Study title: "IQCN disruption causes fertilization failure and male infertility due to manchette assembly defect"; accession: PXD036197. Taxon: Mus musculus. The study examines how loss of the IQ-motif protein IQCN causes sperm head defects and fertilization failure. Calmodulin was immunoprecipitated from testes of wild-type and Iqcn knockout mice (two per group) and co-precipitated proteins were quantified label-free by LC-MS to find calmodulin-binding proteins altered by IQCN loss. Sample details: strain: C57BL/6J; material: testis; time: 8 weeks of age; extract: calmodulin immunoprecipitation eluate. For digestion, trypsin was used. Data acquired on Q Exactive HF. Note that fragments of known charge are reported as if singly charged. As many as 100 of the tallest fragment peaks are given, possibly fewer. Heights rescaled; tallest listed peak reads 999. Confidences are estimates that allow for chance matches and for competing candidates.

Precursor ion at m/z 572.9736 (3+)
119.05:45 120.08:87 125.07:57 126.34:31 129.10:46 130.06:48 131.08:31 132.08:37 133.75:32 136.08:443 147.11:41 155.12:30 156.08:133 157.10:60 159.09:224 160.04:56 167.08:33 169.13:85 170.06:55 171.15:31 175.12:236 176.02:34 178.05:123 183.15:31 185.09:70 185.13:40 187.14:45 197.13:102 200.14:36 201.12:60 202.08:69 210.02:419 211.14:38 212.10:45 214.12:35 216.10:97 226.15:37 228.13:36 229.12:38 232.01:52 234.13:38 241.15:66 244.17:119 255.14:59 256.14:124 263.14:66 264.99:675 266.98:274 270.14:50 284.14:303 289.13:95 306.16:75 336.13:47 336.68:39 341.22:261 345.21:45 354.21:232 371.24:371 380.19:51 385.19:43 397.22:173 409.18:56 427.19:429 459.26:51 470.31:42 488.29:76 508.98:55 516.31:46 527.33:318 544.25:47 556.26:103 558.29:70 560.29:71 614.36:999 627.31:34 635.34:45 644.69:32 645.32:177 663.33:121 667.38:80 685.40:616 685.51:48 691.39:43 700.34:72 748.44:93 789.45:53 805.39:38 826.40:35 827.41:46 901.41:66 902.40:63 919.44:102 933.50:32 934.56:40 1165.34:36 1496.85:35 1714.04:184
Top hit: PWIYGTSNLASGVPVR, very strong, 99%
Chemical formula: C79H121N21O22
Calculated mass: 1715.8995 Da
Backbone bonds with an ion: 11 of 15
Species: Mus musculus
Fragment ions: 175.12 is y1, 371.24 is y3, 470.31 is y4, 527.33 is y5, 614.36 is y6, 685.40 is y7, 284.14 is b2, 397.22 is b3, 560.29 is b4, 805.39 is b7, 919.44 is b8, 354.21 is y3-NH3, 667.38 is y7-H2O, 700.34 is b6-H2O, 901.41 is b8-H2O, 902.40 is b8-NH3, 256.14 is a2, 129.10 is GV-CO internal, 157.10 is GV internal, 169.13 is VP-CO internal, 185.13 is LA internal, 197.13 is VP internal, 200.14 is NL-CO internal, 202.08 is SN internal, 216.10 is ASG internal, 228.13 is NL internal, 136.08 is Y immonium, 159.09 is W immonium